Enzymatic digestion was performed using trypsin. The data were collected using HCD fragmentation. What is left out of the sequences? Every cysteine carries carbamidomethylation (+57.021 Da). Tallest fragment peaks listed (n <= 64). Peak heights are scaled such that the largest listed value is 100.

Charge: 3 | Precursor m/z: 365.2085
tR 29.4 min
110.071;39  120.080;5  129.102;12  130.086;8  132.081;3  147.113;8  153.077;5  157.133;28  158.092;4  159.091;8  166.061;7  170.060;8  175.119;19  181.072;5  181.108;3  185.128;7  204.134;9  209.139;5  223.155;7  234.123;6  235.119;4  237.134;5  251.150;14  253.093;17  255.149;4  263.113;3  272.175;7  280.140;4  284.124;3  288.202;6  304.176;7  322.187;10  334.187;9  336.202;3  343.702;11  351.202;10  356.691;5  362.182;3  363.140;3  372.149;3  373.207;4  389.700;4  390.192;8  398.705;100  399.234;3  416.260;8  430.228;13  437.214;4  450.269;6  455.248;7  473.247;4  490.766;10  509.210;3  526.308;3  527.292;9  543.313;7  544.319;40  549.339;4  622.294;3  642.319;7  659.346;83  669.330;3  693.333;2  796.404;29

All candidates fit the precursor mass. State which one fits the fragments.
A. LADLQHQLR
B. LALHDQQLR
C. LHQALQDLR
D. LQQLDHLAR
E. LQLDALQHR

B

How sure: very high, 99%
Matched peaks: y1 = 175.119, y2 = 288.202, y3 = 416.260, y4 = 544.319, y5 = 659.346, y6 = 796.404, y6++ = 398.705, y7++ = 455.248, y8++ = 490.766, b2 = 185.128, y1-NH3 = 158.092, y3-NH3 = 399.234, y4-H2O = 526.308, y4-NH3 = 527.292, y5-NH3 = 642.319, y6-H2O++ = 389.700, y6-NH3++ = 390.192, a2 = 157.133, int LH-CO = 223.155, int LH = 251.150, int HD = 253.093, int ALH = 322.187, int DQQ = 372.149, int ALHD = 437.214, int HDQQ = 509.210, immonium H = 110.071